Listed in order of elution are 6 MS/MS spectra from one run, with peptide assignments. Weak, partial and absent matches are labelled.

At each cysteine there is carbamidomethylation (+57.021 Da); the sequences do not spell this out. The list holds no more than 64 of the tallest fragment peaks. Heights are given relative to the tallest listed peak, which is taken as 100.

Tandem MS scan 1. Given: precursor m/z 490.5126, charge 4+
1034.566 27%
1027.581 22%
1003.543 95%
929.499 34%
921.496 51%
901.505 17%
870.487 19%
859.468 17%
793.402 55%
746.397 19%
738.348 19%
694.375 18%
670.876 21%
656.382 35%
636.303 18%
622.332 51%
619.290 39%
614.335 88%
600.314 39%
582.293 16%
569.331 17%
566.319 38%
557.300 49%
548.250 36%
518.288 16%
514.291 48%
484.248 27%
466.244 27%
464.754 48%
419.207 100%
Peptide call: LKGEEVLTKDNIAEPM(+15.99)R - 90%
Calculated mass: 1958.0143 Da | Share of listed intensity explained: 32% | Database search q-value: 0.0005 | Precursor neutral mass: 1958.021 Da | Order taken from the database: L1-E5, V6-T8, K9-N11, P15-R17
Ion assignments: {"y(3)": 419.207, "b(11)++": 614.335, "b(5)": 557.300, "y(5)": 619.290, "y(4)": 548.250, "b(12)++": 670.876, "b(8)": 870.487}

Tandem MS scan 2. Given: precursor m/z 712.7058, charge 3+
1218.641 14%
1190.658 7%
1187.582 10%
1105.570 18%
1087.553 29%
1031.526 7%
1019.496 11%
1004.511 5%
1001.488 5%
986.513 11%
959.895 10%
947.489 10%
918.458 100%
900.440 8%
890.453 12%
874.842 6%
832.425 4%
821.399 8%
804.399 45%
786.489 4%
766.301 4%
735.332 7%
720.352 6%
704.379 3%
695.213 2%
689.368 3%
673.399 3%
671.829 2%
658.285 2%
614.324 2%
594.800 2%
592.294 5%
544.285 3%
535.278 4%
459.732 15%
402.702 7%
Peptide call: LRGQSFDISTLPTQSSSSPK - 90%
Calculated mass: 2135.0859 Da | Share of listed intensity explained: 75% | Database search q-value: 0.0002 | Precursor neutral mass: 2135.096 Da | Order taken from the database: L1-F6, I8-S9, S15-K20
Ion assignments: {"y(9)": 918.458, "b(7)": 804.399, "b(10)-H2O": 1087.553, "b(10)": 1105.570, "y(9)++": 459.732, "b(11)": 1218.641, "b(9)-H2O": 986.513, "y(8)": 821.399, "b(8)-NH3": 900.440, "y(10)": 1031.526, "b(7)++": 402.702, "a(11)": 1190.658, "y(7)": 720.352, "y(6)": 592.294, "b(9)": 1004.511, "y(16)-H2O++": 832.425, "b(10)-H2O++": 544.285, "b(6)": 689.368}

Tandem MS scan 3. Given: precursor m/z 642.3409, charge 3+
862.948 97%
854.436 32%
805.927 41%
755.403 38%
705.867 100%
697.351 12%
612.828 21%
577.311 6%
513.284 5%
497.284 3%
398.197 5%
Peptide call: SLNTVWAQHLSEEVRR - 90%
Calculated mass: 1923.9915 Da | Share of listed intensity explained: 98% | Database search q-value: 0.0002 | Precursor neutral mass: 1924.001 Da | Order taken from the database: S1-L2, H9-R16
Ion assignments: {"y(11)++": 705.867, "y(14)++": 862.948, "y(13)++": 805.927, "y(12)++": 755.403, "y(14)-NH3++": 854.436, "y(10)++": 612.828, "y(11)-NH3++": 697.351, "y(9)++": 577.311, "y(8)++": 513.284}

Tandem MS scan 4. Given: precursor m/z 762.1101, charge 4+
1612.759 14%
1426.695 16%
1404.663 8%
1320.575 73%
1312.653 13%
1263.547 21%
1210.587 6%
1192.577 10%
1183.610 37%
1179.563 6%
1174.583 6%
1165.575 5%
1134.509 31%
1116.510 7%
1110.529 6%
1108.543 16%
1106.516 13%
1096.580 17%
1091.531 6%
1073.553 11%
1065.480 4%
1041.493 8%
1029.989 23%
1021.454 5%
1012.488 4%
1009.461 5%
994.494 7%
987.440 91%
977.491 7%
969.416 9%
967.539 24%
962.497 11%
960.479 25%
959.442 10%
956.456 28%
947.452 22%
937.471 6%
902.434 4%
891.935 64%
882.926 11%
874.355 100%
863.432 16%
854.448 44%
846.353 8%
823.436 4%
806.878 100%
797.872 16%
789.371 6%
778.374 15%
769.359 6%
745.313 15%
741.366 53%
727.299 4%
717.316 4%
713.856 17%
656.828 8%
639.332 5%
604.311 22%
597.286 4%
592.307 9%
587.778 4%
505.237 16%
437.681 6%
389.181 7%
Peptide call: ERENSEEIFEGIGENESEILHVENSR - 99%
Calculated mass: 3044.3959 Da | Share of listed intensity explained: 81% | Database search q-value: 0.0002 | Precursor neutral mass: 3044.411 Da | Order taken from the database: E1-E6, E23-R26
Ion assignments: {"b(7)": 874.355, "y(14)++": 806.878, "b(8)": 987.440, "b(11)": 1320.575, "y(16)++": 891.935, "y(6)": 741.366, "y(7)": 854.448, "y(10)": 1183.610, "b(9)": 1134.509, "y(17)++": 956.456, "y(8)": 967.539, "y(18)++": 1029.989, "y(5)": 604.311, "y(17)-H2O++": 947.452, "b(10)": 1263.547, "y(12)++": 713.856, "y(9)": 1096.580, "y(12)": 1426.695, "y(14)-H2O++": 797.872, "y(15)++": 863.432, "y(4)": 505.237, "y(13)++": 778.374, "b(6)": 745.313, "y(14)": 1612.759, "y(11)": 1312.653, "a(9)": 1106.516, "y(16)-H2O++": 882.926, "a(8)": 959.442, "y(10)++": 592.307, "y(11)++": 656.828, "y(13)-H2O++": 769.359, "b(7)++": 437.681, "a(6)": 717.316, "b(6)-H2O": 727.299}

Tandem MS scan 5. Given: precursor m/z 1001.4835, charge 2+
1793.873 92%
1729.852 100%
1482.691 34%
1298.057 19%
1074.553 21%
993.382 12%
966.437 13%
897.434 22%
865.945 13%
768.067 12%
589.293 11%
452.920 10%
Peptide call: AHPDVFNM(+15.99)MLQILEDGR - 80% or AHPDVFNMM(+15.99)LQILEDGR - 5%
Precursor neutral mass: 2000.952 Da
Ion assignments, taking the likeliest candidate: {"y(15)-CH4SO": 1729.852, "y(15)": 1793.873, "y(12)": 1482.691, "y(15)++": 897.434, "y(9)": 1074.553, "y(5)": 589.293}

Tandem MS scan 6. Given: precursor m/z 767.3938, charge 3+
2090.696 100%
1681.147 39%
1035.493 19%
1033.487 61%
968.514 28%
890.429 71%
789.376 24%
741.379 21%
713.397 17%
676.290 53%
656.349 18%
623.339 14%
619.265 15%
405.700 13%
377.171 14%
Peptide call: NPTLSDLIGGIETVTLGDEEAR - 90%
Calculated mass: 2299.1543 Da | Share of listed intensity explained: 42% | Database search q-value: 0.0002 | Precursor neutral mass: 2299.160 Da | Order taken from the database: N1-L7, I8-G10, I11-V14, D18-R22
Ion assignments: {"y(8)": 890.429, "y(6)": 676.290, "b(10)": 968.514, "y(7)": 789.376, "b(7)": 741.379, "y(5)": 619.265}

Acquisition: The sample material stems from Arabidopsis thaliana. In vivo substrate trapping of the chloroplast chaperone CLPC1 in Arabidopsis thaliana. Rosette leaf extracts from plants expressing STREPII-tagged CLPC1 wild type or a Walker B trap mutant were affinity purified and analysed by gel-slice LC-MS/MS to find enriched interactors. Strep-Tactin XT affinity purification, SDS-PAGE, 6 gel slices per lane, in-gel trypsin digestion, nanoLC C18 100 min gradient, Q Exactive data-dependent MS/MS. The sample: material: rosette leaf, StrepTactin affinity eluate. The digestion used trypsin. Which instrument? Q Exactive.